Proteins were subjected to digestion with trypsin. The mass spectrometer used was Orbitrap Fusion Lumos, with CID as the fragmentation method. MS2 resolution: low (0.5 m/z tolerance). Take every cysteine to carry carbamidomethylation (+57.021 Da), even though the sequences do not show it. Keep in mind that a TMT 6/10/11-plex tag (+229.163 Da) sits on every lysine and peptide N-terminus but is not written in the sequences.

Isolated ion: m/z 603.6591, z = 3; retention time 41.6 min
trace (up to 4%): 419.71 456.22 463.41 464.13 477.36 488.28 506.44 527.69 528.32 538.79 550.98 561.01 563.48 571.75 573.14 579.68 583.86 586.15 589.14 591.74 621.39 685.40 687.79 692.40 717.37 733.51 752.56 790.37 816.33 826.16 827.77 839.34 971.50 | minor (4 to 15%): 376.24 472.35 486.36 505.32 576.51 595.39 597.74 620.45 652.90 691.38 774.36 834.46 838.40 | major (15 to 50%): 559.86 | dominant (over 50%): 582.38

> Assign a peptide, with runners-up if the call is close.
{"LIYNTHM(+15.99)ADEK": "99%"}

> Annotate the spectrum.
- 376.24: y1
- 456.22: b2
- 477.36: b6-H2O++
- 486.36: b6++
- 505.32: y2
- 506.44: y2 isotope
- 559.86: b7++
- 595.39: b8++
- 620.45: y3
- 621.39: y3 isotope
- 652.90: b9++
- 691.38: y4
- 692.40: y4 isotope
- 717.37: b10++
- 733.51: b4
- 834.46: b5
- 838.40: y5
- 839.34: y5 isotope

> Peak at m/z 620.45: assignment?
m/z: 620.45 | Ion: y3 | Description: the last 3 residues (DEK), charge 1+